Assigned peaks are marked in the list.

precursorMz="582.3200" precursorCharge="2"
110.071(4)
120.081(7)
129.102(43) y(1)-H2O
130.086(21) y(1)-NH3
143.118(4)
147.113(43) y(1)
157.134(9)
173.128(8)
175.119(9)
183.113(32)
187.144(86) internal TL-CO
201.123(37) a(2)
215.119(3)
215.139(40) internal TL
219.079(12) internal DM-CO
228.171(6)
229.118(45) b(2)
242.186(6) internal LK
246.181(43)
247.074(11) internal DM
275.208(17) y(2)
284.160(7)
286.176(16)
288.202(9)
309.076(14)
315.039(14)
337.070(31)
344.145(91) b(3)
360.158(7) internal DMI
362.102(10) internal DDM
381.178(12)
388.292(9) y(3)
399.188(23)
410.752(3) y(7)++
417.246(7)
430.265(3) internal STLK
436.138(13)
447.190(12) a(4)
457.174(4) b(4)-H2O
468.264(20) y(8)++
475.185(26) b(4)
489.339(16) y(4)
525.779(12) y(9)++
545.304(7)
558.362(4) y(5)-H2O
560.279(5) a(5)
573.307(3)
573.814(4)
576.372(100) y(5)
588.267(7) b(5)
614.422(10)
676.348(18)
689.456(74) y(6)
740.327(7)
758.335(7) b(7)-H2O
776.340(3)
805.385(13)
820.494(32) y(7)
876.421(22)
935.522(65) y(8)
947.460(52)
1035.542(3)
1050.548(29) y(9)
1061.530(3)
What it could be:
1. LDDMISTLKK: 99%
Formula: C50H90N12O17S; Monoisotopic mass: 1162.6268 Da; Intensity explained: 69%; Protein: T-complex protein 1 subunit gamma (CCT3, P49368); Observed mass: 1162.625 Da; Residues the ladder does not order: none

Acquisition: The sample was sourced from Homo sapiens. Fragmentation technique: HCD.